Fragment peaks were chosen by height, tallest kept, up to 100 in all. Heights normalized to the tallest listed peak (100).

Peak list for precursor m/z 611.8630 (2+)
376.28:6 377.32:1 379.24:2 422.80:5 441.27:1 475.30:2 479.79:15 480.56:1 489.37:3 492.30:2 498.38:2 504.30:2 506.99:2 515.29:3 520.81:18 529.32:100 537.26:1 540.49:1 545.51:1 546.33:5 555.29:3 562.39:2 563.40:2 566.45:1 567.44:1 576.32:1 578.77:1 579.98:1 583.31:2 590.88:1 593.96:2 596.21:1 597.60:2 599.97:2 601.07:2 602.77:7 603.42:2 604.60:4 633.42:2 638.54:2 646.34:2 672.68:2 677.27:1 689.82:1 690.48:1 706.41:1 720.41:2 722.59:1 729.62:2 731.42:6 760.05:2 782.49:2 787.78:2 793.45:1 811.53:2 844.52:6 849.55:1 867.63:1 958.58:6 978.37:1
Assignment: [+229.1629]-SISTIINVF (likely, 80%)
Precursor neutral mass: 1221.711 Da
Matched peaks: 489.37: a3 | 602.77: precursor-H2O++ | 731.42: b5 | 844.52: b6 | 958.58: b7

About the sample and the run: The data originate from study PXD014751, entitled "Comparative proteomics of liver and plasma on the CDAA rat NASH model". Source species: Rattus norvegicus. Recorded for this sample: strain: Han Wistar (RjHan:WI); time: 12 weeks on diet; diet: CDAA and CSAA animals mixed in one TMT plex. The proteins had been digested by trypsin. The spectra come from Orbitrap Fusion Lumos, and fragmentation was by CID. Low-resolution MS/MS; allow 0.5 m/z on fragment masses.